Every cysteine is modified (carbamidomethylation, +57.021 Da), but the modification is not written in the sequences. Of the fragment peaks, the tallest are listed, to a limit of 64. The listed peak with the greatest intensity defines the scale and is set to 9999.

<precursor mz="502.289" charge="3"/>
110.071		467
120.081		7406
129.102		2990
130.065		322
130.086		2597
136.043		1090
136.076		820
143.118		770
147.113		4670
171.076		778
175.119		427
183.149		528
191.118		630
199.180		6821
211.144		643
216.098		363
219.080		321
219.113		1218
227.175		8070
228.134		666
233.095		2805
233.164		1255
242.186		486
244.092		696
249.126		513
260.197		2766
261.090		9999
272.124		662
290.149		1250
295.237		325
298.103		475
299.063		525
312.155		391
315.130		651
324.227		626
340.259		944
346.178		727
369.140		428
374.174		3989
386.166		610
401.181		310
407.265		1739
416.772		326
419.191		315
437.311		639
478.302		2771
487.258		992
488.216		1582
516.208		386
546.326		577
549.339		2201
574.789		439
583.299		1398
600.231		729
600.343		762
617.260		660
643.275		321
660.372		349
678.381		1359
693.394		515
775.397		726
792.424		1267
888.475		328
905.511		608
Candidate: ILIPM(diox)INEAAFIK
Probability: 0.90
Competing matches: none
Elemental formula: C70H117N15O19S
Calculated mass: 1503.8371 Da
Intensity explained: 86%
Cleavages seen: 11 of 12
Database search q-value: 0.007
Measured neutral mass: 1503.845 Da
What each peak is: 120.08: F immonium | 129.10: y1-H2O | 130.09: y1-NH3 | 147.11: y1 | 183.15: internal IP-CO | 191.12: internal AF-CO | 199.18: a2 | 211.14: internal IP | 216.10: internal NE-CO | 219.11: internal AF | 227.18: b2 | 228.13: internal IN | 233.10: internal PM(diox)-CO | 242.19: y2-H2O | 244.09: internal NE | 260.20: y2 | 261.09: internal PM(diox) | 272.12: internal EAA | 290.15: internal AAF | 315.13: internal NEA | 324.23: internal LIP | 340.26: b3 | 374.17: internal IPM(diox) | 386.17: internal NEAA | 407.27: y3 | 419.19: internal EAAF | 437.31: b4 | 478.30: y4 | 487.26: internal LIPM(diox) | 488.22: internal PM(diox)IN | 549.34: y5 | 574.79: y10-NH3^2+ | 583.30: y10^2+ | 600.34: b5 | 617.26: internal PM(diox)INE | 660.37: y6-H2O | 678.38: y6 | 775.40: y7-NH3 | 792.42: y7 | 888.48: y8-NH3 | 905.51: y8

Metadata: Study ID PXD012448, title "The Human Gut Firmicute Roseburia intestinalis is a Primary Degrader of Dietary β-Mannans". Species of origin: Roseburia intestinalis L1-82. Proteins were digested with trypsin. MS/MS on Q Exactive, fragmentation by HCD.